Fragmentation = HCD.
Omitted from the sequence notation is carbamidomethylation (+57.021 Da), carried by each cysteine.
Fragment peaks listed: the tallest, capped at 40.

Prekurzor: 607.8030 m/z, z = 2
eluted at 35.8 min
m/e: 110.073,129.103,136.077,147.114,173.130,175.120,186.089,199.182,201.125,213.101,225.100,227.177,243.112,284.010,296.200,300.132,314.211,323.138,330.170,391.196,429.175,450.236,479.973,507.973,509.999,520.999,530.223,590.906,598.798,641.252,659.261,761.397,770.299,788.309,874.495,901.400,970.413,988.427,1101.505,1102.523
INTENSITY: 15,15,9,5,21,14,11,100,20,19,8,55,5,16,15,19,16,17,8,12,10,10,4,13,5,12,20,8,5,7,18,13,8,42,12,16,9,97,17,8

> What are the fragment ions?
imm H = 110.073, int. LS-CO = 173.130, a2 = 199.182, int. LS = 201.125, y2 = 213.101, int. SH = 225.100, b2 = 227.177, b3-H2O = 296.200, y3 = 300.132, b3 = 314.211, int. SLE = 330.170, y4 = 429.175, y5 = 530.223, prec-H2O²⁺ = 598.798, y6-H2O = 641.252, y6 = 659.261, y7-H2O = 770.299, y7 = 788.309, y8 = 901.400, y9-H2O = 970.413, y9 = 988.427, y10 = 1101.505

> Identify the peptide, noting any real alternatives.
ILSLEETESHG, very high

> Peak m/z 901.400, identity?
The signal at m/z 901.400 is annotated y8: the last 8 residues (LEETESHG), charge 1+.

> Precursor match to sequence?
Error +7.2 ppm vs. calculated m/z 607.7986.